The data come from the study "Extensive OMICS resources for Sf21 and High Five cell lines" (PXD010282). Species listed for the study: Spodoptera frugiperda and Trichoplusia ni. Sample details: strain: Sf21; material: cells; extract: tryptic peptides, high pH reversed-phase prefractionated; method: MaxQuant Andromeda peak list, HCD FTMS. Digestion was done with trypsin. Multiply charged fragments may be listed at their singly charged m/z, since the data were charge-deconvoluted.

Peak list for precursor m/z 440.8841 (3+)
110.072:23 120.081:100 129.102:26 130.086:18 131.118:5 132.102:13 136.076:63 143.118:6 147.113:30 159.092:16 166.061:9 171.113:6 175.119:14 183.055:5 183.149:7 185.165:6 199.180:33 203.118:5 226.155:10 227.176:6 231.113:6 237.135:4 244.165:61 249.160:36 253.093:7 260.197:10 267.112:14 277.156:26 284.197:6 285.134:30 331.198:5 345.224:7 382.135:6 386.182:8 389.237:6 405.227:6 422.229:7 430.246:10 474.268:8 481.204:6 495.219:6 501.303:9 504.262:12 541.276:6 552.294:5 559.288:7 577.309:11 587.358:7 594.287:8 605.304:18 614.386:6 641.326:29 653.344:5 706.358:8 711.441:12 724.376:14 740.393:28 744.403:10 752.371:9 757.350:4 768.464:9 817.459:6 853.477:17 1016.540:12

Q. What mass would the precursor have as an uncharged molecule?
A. 1319.630 Da, the result of (m/z minus 1.00728) times 3.

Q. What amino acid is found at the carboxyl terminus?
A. Lysine, symbol K.

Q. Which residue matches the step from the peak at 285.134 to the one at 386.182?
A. Subtraction gives 101.048, which matches the residue mass of threonine (T) (101.048).

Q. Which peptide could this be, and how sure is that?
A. FHTTQFEWPK (confident)

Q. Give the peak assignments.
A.
110.072,imm. H
120.081,imm. F
129.102,y1-H2O
130.086,y1-NH3
147.113,y1
159.092,imm. W
226.155,y2-H2O
244.165,y2
285.134,b2
386.182,b3
430.246,y3
541.276,y4-H2O
559.288,y4
706.358,y5

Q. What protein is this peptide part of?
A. Ribosome quality control complex subunit NEMF homolog (LOC118275399, A0A9R0DDC7, Spodoptera frugiperda), residues 57 to 66 (shared; other genes: 2).

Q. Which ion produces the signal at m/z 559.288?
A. The signal at m/z 559.288 corresponds to y4, namely the last 4 residues (EWPK), charge 1+.

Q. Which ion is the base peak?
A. m/z: 120.081 | Ion: imm. F | Description: the immonium ion of phenylalanine